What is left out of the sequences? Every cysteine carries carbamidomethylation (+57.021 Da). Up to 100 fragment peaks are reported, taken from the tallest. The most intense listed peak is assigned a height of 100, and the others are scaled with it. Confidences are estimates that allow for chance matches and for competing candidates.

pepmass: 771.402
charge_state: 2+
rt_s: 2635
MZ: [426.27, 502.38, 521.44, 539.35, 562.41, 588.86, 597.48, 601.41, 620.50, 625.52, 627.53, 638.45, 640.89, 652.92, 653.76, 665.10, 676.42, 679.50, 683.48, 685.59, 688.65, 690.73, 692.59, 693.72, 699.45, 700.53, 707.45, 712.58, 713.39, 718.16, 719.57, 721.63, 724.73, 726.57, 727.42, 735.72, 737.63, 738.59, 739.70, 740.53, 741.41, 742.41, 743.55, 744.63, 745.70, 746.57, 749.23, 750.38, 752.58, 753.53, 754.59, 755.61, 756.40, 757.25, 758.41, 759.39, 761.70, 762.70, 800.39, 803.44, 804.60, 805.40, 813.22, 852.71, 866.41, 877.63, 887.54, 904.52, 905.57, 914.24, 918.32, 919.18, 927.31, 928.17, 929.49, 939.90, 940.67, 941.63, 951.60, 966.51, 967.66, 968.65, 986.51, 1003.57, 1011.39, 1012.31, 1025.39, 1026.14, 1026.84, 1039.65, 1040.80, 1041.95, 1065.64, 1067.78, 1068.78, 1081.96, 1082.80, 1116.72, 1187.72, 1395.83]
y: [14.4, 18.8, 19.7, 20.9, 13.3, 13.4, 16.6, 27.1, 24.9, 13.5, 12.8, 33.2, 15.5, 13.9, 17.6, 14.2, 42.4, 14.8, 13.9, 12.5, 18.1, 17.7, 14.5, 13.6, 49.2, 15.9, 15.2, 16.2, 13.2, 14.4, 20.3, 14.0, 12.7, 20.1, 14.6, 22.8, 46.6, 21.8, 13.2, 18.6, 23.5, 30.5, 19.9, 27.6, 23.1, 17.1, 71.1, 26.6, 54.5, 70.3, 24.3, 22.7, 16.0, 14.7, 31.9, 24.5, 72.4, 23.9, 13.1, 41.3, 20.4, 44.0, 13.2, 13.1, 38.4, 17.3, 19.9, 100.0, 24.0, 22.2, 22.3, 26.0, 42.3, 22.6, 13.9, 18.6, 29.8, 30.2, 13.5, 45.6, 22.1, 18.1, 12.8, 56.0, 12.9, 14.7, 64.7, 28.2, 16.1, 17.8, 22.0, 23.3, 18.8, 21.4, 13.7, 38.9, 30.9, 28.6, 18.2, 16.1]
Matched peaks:
mz,ion
562.41,y4+
676.42,y5+ +N
805.40,y6+ +E
904.52,y7+ +V
1003.57,y8+ +V
502.38,y8++
1116.72,y9+ +L
1187.72,y10+ +A
699.45,y12++ +PI
426.27,b5+
539.35,b6+ +L
638.45,b7+ +V
737.63,b8+ +V
1395.83,b13+
986.51,y8-NH3+
521.44,b6-H2O+
620.50,b7-H2O+
719.57,b8-H2O+
738.59,b8+ 13C
905.57,y7+ 13C
What it could be:
* GSPIALVVENNDWK [99%]
Calculated mass: 1540.7886 Da | Explained intensity: 25% | Bond coverage: 9 of 13 | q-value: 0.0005 | Source protein: Chorismate synthase (aroC, P31104) | Protein positions: 69-82 | Neutral mass: 1540.789 Da

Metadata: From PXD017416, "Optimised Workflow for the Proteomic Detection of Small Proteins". Species sampled: Bacillus subtilis subsp. subtilis str. 168. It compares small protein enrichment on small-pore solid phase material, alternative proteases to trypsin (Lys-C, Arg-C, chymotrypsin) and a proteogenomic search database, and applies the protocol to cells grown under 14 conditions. Recorded for this sample: strain: 168 trp+; material: cells (intracellular proteins); extract: Lys-C digest; method: LTQ Orbitrap Elite, CID. The peptides result from digestion with trypsin. Fragmentation used: CID. Expect fragment mass errors of up to 0.5 m/z.